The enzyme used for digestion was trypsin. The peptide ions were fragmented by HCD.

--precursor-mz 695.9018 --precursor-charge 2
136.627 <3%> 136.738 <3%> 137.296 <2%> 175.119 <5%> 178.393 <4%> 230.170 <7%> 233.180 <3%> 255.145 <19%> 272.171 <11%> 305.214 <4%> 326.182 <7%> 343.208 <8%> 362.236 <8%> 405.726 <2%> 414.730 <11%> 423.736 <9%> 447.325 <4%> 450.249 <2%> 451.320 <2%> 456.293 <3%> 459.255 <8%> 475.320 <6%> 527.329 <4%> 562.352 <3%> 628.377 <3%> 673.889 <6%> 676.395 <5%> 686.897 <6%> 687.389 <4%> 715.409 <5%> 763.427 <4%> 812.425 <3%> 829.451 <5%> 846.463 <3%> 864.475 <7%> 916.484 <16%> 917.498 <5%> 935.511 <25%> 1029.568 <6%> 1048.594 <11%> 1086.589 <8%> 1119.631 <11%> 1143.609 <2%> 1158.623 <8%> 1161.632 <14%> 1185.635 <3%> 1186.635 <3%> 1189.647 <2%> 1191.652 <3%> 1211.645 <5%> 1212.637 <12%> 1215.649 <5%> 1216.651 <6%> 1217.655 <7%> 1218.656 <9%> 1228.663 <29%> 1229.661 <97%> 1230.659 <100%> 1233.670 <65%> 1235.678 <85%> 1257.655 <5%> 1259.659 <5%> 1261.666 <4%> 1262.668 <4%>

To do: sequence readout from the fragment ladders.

The precursor's neutral mass is 1389.789 Da, given m/z 695.9018 and charge 2+.

y ions, from the C-terminus, starting at water plus a proton (19.018):
y1 175.119: +156.101 = R
y2 272.171: +97.052 = P
y3 343.208: +71.037 = A
y4 456.293: +113.085 = L/I
y5 527.329: +71.036 = A
y6 628.377: +101.048 = T
y7 715.409: +87.032 = S
y8 829.451: +114.042 = N
y9 916.484: +87.033 = S
y10 1029.568: +113.084 = L/I
Step from the final y ion to the whole peptide (MH+): 361.23 = G with the terminal +304.21

b series read N-terminus first; origin at a proton (1.007):
b1 362.236: +361.229 = G with the terminal +304.21
b2 475.320: +113.084 = L/I
b3 562.352: +87.032 = S
b4 676.395: +114.043 = N
b5 763.427: +87.032 = S
b6 864.475: +101.048 = T
b7 935.511: +71.036 = A
b8 1048.594: +113.083 = L/I
b9 1119.631: +71.037 = A
Beyond the last b ion, up to the whole peptide (MH+, less water): 253.15 = a gap consistent with P + R

The matched sequence, [+304.2071]-GISNSTAIAPR, has a theoretical mass of 1389.790 Da. The steps do not tell L from I, so the letters chosen there are not shown by the ladders.

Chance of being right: 0.99
What each peak is: y1 at 175.119, y2-NH3 at 255.145, y2 at 272.171, whole tag at 305.214, y3-NH3 at 326.182, y3 at 343.208, b1 at 362.236, a2 at 447.325, y4 at 456.293, b2 at 475.320, y5 at 527.329, b3 at 562.352, y6 at 628.377, b4 at 676.395, precursor-H2O^2 at 686.897, precursor-NH3^2 at 687.389, y7 at 715.409, b5 at 763.427, y8-NH3 at 812.425, y8 at 829.451, b6-H2O at 846.463, b6 at 864.475, y9 at 916.484, b7-H2O at 917.498, b7 at 935.511, y10 at 1029.568, b8 at 1048.594, b9 at 1119.631